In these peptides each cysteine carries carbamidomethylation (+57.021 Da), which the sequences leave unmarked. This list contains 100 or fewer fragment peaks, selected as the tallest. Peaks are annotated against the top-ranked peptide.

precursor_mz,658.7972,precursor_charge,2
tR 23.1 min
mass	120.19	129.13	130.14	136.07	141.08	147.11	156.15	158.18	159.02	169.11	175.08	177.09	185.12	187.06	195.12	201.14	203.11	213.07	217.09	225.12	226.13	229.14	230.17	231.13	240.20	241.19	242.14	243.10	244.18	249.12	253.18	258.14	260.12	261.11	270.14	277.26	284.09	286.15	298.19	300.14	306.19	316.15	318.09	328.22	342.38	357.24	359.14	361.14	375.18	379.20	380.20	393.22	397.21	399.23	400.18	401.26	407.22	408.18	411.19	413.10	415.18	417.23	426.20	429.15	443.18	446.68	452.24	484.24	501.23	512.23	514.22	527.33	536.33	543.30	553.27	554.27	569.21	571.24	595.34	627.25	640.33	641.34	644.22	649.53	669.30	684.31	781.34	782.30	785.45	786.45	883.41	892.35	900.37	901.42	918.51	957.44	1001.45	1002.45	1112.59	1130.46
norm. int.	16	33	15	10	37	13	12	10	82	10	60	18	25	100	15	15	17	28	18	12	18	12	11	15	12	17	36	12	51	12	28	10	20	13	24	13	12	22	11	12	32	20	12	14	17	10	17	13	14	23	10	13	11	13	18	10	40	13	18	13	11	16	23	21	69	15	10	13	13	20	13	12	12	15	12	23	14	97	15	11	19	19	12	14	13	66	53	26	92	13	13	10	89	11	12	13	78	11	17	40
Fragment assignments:
m/z 175.08: y1
m/z 306.19: y2
m/z 443.18: y3
m/z 571.24: y4
m/z 684.31: y5
m/z 785.45: y6
m/z 393.22: y6++
m/z 900.37: y7
m/z 1001.45: y8
m/z 501.23: y8++
m/z 1130.46: y9
m/z 187.06: b2
m/z 316.15: b3
m/z 417.23: b4
m/z 426.20: y3-NH3
m/z 553.27: y4-H2O
m/z 883.41: y7-NH3
m/z 169.11: b2-H2O
m/z 159.02: a2
m/z 786.45: y6 M+1
m/z 901.42: y7 M+1
m/z 1002.45: y8 M+1
Best hit: GEETDTIQHMR
Assignment confidence: 99%
PTMs: none | Molecular formula: C52H85N17O21S | Backbone bonds with an ion: 9 of 10 | Protein match: Carnitine O-palmitoyltransferase 1, liver isoform (CPT1A, P50416) | Neutral mass: 1315.580 Da | Termini: one end was not made by the enzyme | Order not fixed by the main ion series: G1-E2

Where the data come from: The sample was sourced from Homo sapiens. The sample: run type: fraction series; strain: HCCLM3; material: cultured cells; health: hepatocellular carcinoma; medium: DMEM with 10% fetal bovine serum; extract: whole-cell lysate tryptic peptides, high-pH reversed-phase fractionated; fraction: 1. Protein digestion was performed with trypsin. MS/MS on Q Exactive HF, fragmentation by HCD. The fragment scans are low resolution (about ±0.5 m/z).